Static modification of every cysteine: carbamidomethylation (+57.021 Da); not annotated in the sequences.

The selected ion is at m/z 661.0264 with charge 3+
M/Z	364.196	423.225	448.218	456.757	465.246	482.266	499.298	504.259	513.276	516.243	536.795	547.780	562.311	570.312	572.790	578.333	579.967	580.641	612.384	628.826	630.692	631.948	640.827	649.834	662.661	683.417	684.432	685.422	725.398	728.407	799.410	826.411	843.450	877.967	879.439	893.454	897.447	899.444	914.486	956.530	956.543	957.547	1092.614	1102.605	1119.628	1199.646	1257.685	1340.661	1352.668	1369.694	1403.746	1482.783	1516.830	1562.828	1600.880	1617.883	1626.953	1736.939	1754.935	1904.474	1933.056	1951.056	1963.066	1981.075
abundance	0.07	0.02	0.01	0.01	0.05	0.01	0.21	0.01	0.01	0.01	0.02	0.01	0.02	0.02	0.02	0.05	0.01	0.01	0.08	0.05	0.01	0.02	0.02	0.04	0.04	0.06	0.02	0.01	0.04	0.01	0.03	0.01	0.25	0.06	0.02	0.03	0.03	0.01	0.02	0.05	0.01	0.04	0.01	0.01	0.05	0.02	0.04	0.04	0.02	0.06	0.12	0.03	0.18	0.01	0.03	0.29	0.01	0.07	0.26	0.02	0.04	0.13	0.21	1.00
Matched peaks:
y4 499.298
y5 +I 612.384
y6 +A 683.417
y7 +C 843.450
y8 +L 956.530
y10 +DK 1199.646
y12 +FG 1403.746
y13 +L 1516.830
y14 +T 1617.883
y15 +H 1754.935
y15++ 877.967
b3 +(+26)-SLH 364.196
b4 +T 465.246
b5 +L 578.333
b6 +F 725.398
b8 +GD 897.447
b9++ +K 513.276
b11++ +LC 649.834
b12 +A 1369.694
b13 +I 1482.783
y4-NH3 482.266
y7-NH3 826.411
y14-NH3 1600.880
y15-H2O 1736.939
b8-H2O 879.439
b9-H2O++ 504.259
b11-H2O++ 640.827
b12-NH3 1352.668
b14-NH3 1562.828
precursor 1981.075
internal-FGDK 448.218
Assignment: (+26)-SLHTLFGDKLCAIPNLR 0.85
Modifications: an acetaldehyde adduct on the N-terminus | Calculated monoisotopic mass: 1980.0615 Da | Matched intensity: 75% | Taxon: Mus musculus | Neutral mass: 1980.057 Da

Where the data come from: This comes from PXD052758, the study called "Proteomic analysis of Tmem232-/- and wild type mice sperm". Species sampled: Mus musculus. The sample: material: sperm from caudal epididymis; time: 8 weeks old; multiplexed genotypes: Tmem232 knockout and wild type. Enzyme: trypsin. The mass spectrometer was timsTOF Pro. Where isotope peaks gave a fragment's charge, it was converted to its singly charged m/z.